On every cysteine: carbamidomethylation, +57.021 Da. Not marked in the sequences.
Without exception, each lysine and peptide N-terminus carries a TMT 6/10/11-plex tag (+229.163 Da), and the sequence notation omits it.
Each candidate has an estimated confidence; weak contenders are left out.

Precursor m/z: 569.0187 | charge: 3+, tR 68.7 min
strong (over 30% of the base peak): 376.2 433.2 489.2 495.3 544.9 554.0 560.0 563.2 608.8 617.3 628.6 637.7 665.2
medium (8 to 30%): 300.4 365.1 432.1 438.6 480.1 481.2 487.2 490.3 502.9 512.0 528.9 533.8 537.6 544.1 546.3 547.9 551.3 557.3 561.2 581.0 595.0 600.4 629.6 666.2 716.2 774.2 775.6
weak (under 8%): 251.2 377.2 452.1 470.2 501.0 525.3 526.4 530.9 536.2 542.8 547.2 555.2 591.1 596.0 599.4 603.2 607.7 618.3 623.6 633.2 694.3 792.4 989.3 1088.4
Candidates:
1. RDVEFLVQLK (confidence 0.99)
Calculated mass: 1704.0340 Da | Precursor error: +0.2 ppm
Assigned peaks: 251.2: b2^2; 365.1: b4^2; 376.2: y1; 377.2: y1 isotope; 438.6: b5^2; 489.2: y2; 490.3: y2 isotope; 495.3: b6^2; 544.9: b7^2; 563.2: prec-18^3; 599.4: y3-18; 608.8: b8^2; 617.3: y3; 618.3: y3 isotope; 665.2: b9^2; 716.2: y4; 989.3: b6; 1088.4: b7

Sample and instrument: Species sampled: Mus musculus. Protease: trypsin. MS2 fragmentation method: CID. MS2 resolution: low (0.5 m/z tolerance).